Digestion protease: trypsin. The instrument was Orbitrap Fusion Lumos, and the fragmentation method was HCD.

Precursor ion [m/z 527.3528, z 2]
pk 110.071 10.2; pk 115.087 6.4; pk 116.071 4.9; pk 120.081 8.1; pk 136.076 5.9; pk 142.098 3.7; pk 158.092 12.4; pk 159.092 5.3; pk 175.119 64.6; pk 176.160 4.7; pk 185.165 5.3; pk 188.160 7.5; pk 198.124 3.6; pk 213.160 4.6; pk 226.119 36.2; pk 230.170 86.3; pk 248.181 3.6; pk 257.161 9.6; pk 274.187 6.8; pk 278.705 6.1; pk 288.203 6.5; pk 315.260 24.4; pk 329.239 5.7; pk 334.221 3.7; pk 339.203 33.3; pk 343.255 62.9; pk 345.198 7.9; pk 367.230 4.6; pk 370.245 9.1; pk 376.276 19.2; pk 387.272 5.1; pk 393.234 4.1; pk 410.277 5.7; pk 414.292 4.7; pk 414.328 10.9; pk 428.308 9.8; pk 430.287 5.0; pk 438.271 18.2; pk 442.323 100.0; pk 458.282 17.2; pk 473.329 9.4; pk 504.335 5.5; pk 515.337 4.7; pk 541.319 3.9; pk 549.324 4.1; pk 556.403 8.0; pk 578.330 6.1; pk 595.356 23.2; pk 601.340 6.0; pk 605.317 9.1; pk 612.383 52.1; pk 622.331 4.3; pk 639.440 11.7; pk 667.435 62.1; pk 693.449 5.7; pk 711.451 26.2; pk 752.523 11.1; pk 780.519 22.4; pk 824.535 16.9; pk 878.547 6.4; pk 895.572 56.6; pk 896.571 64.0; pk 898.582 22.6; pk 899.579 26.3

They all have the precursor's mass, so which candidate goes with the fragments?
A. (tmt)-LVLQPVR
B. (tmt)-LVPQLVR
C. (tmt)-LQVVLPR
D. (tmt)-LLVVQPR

Answer: B
b and y ions matched in the spectrum: 7 for A, 9 for B, 3 for C and 3 for D.

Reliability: 99%
Fragment annotation:
442.323  b(2)
230.170  cleaved tag
175.119  y(1)
343.255  b(1)
667.435  b(4)
612.383  y(5)
226.119  PQ internal
339.203  PQL internal
711.451  y(6)
315.260  a(1)
595.356  y(5)-NH3
780.519  b(5)
438.271  VPQL internal
158.092  y(1)-NH3
639.440  a(4)
752.523  a(5)
414.328  a(2)
257.161  y(2)-NH3
370.245  y(3)-NH3
274.187  y(2)
185.165  LV-CO internal
387.272  y(3)
213.160  LV internal
198.124  PQ-CO internal